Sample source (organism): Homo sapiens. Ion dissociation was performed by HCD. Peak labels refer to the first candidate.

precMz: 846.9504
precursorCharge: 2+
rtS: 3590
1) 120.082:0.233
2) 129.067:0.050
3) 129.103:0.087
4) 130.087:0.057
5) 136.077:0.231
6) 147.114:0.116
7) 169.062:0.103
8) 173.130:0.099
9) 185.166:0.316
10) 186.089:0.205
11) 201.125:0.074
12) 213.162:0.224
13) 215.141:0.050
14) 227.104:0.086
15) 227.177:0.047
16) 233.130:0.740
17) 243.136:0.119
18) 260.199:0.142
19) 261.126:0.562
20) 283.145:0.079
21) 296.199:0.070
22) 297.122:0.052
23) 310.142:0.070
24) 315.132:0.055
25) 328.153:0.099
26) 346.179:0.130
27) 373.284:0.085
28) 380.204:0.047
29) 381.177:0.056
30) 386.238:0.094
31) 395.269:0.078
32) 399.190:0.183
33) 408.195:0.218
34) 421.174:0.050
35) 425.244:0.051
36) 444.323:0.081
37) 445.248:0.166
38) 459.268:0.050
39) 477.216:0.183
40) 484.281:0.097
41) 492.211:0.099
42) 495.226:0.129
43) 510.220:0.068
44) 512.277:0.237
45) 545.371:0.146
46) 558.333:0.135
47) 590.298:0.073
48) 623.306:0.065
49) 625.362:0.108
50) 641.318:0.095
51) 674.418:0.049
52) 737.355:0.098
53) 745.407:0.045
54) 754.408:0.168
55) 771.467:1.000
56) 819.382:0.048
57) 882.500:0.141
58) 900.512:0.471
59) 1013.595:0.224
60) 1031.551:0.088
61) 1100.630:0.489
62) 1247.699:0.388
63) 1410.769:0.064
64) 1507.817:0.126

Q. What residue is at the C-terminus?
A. Lysine, symbol K.

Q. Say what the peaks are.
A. 147.114: y1, 260.199: y2, 373.284: y3, 444.323: y4, 545.371: y5, 674.418: y6, 771.467: y7, 386.238: y7++, 900.512: y8, 1013.595: y9, 1100.630: y10, 1247.699: y11, 1410.769: y12, 1507.817: y13, 754.408: y13++, 186.089: b2, 283.145: b3, 129.103: y1-H2O, 130.087: y1-NH3, 882.500: y8-H2O, 745.407: y13-H2O++, 169.062: b2-NH3, 173.130: int SI-CO, 201.125: int SI, 215.141: int IE-CO, 227.104: int EP, 227.177: int II, 233.130: int PY-CO, 243.136: int IE, 261.126: int PY, 310.142: int PET-H2O, 328.153: int PET, 399.190: int PETA, 408.195: int PYF, 495.226: int PYFS, 512.277: int PETAI, 625.362: int PETAII, 737.355: int PYFSIE, 120.082: imm. F, 136.077: imm. Y

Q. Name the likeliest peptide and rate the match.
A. {"GQPYFSIEPETAIIK": "confident, 99%"}

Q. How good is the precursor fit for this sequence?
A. Compared with the calculated m/z (846.9458), the error amounts to +5.4 ppm.

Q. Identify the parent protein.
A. Cadherin-8 (CDH8, P55286), residues 212 to 226.